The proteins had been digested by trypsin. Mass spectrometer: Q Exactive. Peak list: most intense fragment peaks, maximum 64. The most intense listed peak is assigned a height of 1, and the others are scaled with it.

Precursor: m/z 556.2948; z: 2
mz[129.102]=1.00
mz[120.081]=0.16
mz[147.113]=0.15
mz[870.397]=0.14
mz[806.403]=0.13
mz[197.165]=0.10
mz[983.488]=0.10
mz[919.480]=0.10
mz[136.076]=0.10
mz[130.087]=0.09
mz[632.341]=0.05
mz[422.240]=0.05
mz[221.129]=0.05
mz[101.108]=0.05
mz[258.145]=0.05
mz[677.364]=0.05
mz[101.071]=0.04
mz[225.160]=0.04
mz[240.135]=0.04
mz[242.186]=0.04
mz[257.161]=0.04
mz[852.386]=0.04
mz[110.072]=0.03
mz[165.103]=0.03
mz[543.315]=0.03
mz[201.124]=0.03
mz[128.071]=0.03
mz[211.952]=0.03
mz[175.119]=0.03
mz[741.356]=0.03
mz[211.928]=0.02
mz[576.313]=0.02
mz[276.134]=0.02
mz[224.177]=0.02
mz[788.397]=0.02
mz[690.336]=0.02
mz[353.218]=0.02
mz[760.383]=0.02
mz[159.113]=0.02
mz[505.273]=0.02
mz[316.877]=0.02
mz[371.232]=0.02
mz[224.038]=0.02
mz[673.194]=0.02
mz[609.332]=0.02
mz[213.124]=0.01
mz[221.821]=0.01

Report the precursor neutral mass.
A neutral mass of 1110.575 Da follows from (m/z − 1.00728) × 2.

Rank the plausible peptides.
KLETAM(+15.99)FQK (prob. 99%)

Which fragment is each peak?
101.071 imm(Q) | 101.108 a1 | 120.081 imm(F) | 129.102 y1-H2O | 130.087 y1-NH3 | 147.113 y1 | 224.177 b2-H2O | 225.160 b2-NH3 | 242.186 b2 | 257.161 y2-H2O | 258.145 y2-NH3 | 353.218 b3-H2O | 371.232 b3 | 422.240 y3 | 543.315 b5 | 576.313 y5-CH4SO | 677.364 y6-CH4SO | 741.356 y6 | 806.403 y7-CH4SO | 852.386 y7-H2O | 870.397 y7 | 983.488 y8

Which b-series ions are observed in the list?
b2, b3 and b5.

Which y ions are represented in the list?
y1, y3, y6, y7 and y8.